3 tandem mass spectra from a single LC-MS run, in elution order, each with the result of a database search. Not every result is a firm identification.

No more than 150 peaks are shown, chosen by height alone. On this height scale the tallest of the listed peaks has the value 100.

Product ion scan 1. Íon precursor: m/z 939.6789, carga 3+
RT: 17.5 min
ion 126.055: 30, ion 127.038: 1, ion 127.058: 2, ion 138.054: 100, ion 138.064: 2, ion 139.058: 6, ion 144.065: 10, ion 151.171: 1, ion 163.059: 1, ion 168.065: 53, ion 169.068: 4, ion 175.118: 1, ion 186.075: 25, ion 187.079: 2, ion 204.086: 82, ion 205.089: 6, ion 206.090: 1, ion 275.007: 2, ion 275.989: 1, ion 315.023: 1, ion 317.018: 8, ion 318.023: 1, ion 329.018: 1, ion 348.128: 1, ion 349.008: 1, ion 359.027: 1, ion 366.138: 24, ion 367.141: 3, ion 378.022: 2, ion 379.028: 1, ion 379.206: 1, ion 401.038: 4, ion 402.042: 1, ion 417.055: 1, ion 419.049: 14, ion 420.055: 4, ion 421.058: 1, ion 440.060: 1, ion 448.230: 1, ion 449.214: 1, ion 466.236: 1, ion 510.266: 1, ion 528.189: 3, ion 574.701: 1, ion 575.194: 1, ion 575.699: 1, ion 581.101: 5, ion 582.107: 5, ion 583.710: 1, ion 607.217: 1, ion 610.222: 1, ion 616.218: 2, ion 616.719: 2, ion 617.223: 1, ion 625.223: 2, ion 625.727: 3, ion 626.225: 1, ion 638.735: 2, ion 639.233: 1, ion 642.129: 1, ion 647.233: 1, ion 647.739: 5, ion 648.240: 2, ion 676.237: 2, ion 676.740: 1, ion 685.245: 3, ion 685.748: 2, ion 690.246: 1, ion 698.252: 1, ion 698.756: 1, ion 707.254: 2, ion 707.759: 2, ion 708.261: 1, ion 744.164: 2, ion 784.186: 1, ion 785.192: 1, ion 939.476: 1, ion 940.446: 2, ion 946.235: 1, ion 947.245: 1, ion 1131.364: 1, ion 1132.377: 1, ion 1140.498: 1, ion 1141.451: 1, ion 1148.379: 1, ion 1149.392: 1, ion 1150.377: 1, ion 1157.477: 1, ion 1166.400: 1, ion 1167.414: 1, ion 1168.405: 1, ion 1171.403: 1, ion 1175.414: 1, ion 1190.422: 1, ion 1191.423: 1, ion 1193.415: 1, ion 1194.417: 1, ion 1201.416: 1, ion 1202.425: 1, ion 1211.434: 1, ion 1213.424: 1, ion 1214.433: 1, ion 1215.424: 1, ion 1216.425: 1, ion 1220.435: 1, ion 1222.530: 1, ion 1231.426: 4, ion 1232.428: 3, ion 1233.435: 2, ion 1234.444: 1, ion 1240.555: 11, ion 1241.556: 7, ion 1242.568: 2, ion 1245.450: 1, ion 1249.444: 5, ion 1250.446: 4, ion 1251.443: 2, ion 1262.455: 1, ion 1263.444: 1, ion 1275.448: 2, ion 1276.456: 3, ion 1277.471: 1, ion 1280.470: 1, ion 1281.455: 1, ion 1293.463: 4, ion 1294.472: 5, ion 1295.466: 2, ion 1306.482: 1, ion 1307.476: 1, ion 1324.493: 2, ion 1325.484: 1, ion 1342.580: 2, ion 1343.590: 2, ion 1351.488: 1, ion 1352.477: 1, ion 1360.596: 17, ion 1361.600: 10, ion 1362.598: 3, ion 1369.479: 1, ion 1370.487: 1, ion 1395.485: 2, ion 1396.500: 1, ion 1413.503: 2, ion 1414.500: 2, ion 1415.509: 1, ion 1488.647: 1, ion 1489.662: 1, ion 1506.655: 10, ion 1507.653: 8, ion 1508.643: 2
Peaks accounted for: no ion series assigned
Proposed sequence: no reliable match

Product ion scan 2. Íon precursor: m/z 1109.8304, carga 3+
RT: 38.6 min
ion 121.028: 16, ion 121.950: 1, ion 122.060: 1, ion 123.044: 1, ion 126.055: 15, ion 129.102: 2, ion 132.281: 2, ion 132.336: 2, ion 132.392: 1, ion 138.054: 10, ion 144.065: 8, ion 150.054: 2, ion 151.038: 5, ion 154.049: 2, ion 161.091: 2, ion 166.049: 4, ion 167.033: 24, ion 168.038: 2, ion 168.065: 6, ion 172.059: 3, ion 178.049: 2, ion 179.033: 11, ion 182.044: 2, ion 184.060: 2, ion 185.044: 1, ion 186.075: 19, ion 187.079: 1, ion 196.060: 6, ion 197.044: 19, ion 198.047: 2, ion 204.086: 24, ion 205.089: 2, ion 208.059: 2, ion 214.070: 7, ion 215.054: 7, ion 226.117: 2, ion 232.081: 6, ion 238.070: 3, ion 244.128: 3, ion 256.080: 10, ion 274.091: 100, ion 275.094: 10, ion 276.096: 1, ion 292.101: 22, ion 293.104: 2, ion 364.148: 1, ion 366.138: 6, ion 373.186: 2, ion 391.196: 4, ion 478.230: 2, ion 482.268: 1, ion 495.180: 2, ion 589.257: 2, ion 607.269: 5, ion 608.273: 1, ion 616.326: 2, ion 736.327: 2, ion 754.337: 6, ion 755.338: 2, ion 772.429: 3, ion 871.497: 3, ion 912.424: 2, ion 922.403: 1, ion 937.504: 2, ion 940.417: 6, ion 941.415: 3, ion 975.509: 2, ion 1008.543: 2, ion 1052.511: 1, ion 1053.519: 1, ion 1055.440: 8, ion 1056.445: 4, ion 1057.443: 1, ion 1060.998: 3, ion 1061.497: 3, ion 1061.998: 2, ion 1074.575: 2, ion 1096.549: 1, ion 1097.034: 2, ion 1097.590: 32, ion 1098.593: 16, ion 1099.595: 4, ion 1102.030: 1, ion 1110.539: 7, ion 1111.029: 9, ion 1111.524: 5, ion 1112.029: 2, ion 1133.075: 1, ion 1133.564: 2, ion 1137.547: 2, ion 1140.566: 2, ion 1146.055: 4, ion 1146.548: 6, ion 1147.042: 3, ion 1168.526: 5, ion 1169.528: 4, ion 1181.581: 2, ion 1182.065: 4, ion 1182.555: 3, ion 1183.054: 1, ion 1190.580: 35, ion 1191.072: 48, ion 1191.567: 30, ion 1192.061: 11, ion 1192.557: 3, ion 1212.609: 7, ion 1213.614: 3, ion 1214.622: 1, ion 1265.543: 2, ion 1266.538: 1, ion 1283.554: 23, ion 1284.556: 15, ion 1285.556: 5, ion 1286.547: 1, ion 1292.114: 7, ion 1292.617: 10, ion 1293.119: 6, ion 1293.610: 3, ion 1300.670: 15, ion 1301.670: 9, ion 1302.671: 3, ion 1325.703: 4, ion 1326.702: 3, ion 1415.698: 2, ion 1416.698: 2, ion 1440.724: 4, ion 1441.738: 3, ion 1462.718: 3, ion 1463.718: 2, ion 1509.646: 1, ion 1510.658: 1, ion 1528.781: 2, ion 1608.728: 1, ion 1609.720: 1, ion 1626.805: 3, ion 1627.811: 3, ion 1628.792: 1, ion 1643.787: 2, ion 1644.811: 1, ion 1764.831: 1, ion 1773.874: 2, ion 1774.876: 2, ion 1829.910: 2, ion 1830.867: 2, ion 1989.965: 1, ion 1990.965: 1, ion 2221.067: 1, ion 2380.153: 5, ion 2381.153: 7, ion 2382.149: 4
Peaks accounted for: no ion series assigned
Proposed sequence: no reliable match

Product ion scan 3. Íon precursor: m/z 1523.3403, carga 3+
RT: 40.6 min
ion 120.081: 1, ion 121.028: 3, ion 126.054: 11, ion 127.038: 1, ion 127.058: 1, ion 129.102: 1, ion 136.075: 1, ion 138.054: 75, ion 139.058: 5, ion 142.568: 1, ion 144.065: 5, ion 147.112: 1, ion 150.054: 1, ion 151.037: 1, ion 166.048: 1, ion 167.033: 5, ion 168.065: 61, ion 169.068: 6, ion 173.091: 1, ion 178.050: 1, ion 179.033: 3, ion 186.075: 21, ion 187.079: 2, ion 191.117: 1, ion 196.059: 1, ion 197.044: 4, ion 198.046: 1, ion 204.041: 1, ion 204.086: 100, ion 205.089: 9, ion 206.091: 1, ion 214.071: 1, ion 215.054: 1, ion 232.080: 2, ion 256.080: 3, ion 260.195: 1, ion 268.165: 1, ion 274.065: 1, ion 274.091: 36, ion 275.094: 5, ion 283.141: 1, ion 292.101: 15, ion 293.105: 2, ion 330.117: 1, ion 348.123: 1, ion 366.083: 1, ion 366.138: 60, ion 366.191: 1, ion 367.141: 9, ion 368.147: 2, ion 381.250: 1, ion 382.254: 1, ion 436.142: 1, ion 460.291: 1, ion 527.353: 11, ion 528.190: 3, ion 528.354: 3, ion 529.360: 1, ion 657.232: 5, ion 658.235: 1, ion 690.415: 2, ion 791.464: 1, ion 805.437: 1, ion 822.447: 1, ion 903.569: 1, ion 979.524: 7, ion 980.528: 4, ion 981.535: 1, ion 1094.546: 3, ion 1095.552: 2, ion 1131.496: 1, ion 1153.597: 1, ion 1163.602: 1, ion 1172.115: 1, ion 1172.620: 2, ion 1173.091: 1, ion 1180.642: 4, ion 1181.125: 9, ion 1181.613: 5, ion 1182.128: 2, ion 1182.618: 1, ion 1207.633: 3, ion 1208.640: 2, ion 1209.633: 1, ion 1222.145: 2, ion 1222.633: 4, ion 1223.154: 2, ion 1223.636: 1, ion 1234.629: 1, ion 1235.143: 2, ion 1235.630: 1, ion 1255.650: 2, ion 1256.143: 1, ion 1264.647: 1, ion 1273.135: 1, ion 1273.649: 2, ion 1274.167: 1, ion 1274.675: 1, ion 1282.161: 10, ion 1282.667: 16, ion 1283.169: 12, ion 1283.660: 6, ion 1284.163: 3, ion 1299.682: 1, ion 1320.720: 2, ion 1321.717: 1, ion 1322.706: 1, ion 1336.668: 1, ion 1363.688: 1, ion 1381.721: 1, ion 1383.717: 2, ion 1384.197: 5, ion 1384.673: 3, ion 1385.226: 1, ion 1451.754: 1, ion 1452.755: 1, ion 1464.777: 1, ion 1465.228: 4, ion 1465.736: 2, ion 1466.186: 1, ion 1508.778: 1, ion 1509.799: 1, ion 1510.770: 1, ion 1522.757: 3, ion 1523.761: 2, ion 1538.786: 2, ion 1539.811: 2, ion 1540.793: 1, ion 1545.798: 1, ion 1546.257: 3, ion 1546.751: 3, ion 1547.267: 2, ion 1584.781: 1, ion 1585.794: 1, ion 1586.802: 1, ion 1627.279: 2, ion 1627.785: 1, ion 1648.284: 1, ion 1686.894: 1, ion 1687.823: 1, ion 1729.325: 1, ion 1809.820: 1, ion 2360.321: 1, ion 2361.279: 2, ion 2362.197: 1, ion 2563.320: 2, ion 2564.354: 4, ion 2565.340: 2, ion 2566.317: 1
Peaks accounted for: no ion series assigned
Proposed sequence: unassigned

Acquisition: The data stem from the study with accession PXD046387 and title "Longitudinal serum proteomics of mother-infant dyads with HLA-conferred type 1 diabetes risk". The sample was sourced from Homo sapiens. Experimental condition: material: cord blood serum; clinical group: HLA-conferred type 1 diabetes risk; time: birth. The protease here was trypsin. Recorded with HCD fragmentation (instrument: Q Exactive HF).